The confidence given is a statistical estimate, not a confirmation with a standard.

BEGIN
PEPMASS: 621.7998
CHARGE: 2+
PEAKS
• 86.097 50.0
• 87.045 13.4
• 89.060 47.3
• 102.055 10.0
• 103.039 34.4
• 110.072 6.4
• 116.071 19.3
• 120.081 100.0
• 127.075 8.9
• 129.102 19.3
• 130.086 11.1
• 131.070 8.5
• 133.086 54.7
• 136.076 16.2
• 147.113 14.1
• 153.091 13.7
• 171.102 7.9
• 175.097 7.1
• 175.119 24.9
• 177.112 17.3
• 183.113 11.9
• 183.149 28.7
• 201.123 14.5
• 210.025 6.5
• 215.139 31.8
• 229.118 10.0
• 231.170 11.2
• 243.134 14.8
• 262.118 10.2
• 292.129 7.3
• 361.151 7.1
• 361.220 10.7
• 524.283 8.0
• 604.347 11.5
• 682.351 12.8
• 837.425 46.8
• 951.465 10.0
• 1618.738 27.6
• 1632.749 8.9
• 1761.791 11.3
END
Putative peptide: SGFNPNQGFFK
How sure: high, 90%
Precursor error: +1.7 ppm
Matched intensity: 27%
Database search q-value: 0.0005
Residues whose order the peaks leave open: S1-F3, P5-F10
Peak annotations: F immonium (120.081); y7+ (837.425); y1-H2O+ (129.102); y1+ (147.113); y1-NH3+ (130.086); y8+ (951.465); b3+ (292.129)

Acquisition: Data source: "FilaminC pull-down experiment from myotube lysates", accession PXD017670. Organisms in this study: Homo sapiens and Mus musculus. Pull-down study testing whether FILIP1 and other myotube proteins bind differently to two filamin C (FLNc) fragments. His-tagged FLNc domains 1-3 and domains 18-21 on Ni-NTA beads were used as bait in lysates of differentiated mouse C2 myotubes, with empty beads as control; one gel band per lane was analysed. Sample details: strain: C2 myotubes; material: myotube lysate pull-down eluate (gel band). Proteolysis was carried out with trypsin. MS instrument: Q Exactive. Multiply charged fragments may be listed at their singly charged m/z, since the data were charge-deconvoluted.